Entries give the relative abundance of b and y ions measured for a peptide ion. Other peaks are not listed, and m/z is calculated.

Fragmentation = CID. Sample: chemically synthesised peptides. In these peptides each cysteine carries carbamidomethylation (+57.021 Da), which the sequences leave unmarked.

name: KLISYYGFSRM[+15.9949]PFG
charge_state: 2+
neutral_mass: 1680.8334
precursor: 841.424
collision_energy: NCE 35
mz_array: [242.186,320.160,355.270,413.229,429.202,442.302,467.196,530.279,539.245,605.366,608.330,620.776,623.297,664.292,681.847,710.329,730.374,768.429,777.376,803.908,825.451,857.397,914.419,972.519,1059.551,1077.482,1215.652,1240.546,1327.578,1362.688,1440.662,1553.746]
intensity_array: [1,23,12,2,2,6,12,1,7,37,8,2,18,4,30,42,11,44,16,100,19,18,83,28,15,82,31,26,58,40,31,13]
annotation: ["b2","y3","b3","b7++","y7++","b4","y4","b9++","y9++","b5","b10++","y10++","y5","y11++","b11++","y6","b12++","b6","y13++","b13++","b7","y7","y8","b8","b9","y9","b10","y10","y11","b11","y12","y13"]

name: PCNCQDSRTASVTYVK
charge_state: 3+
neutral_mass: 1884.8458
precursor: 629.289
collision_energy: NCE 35
mz_array: [205.126,246.181,258.091,305.184,372.134,384.219,409.245,509.695,510.292,512.793,532.164,556.309,595.737,609.361,613.822,639.254,660.223,677.852,688.788,696.393,757.867,767.430,775.250,814.888,820.843,862.282,868.477,870.377,894.904,1018.383,1024.579,1111.611,1119.431,1190.468,1226.638,1277.500,1354.696,1376.568,1477.616,1514.727,1640.679]
intensity_array: [1,2,3,1,2,2,1,2,3,1,2,100,4,3,4,3,2,2,2,3,11,1,38,40,4,1,2,5,26,1,1,1,1,1,1,1,1,1,1,1,1]
annotation: ["y3++","y2","b2","y5++","b3","y7++","y3","b8++","y4","y9++","b4","y10++","b10++","y5","y11++","b11++","b5","y12++","b12++","y6","y13++","y7","b6","y14++","b14++","b7","y8","b15++","y15++","b8","y9","y10","b9","b10","y11","b11","y12","b12","b13","y13","b14"]

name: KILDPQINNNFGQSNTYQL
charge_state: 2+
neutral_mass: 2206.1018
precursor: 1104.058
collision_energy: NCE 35
mz_array: [355.270,423.224,470.297,524.271,567.350,638.314,649.349,695.409,725.346,741.889,785.405,808.493,842.426,853.405,892.950,910.427,922.536,974.482,1036.579,1038.511,1057.495,1150.621,1171.538,1285.581,1297.690,1354.711,1399.624,1482.770,1512.708,1569.802,1640.766,1683.845,1737.819,1784.893,1852.846,1947.956,1965.930]
intensity_array: [4,3,33,2,5,2,1,9,6,1,1,44,3,6,8,18,12,50,14,100,15,16,8,8,32,9,25,26,6,7,1,8,33,8,10,10,2]
annotation: ["b3","y3","b4","y4","b5","y5","b11++","b6","y6","b13++","b14++","b7","b15++","y7","b16++","y8","b8","b17++","b9","b18++","y9","b10","y10","y11","b11","b12","y12","b13","y13","b14","y14","b15","y15","b16","y16","b17","y17"]

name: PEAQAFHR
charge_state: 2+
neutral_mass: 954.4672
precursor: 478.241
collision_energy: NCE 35
mz_array: [175.119,227.103,265.645,298.140,312.178,329.675,365.193,391.185,426.198,429.714,459.246,497.235,530.283,644.304,658.342,729.379,781.363,858.422]
intensity_array: [46,35,4,20,32,7,33,8,21,12,38,23,43,15,32,100,42,17]
annotation: ["y1","b2","y4++","b3","y2","y5++","y6++","b7++","b4","y7++","y3","b5","y4","b6","y5","y6","b7","y7"]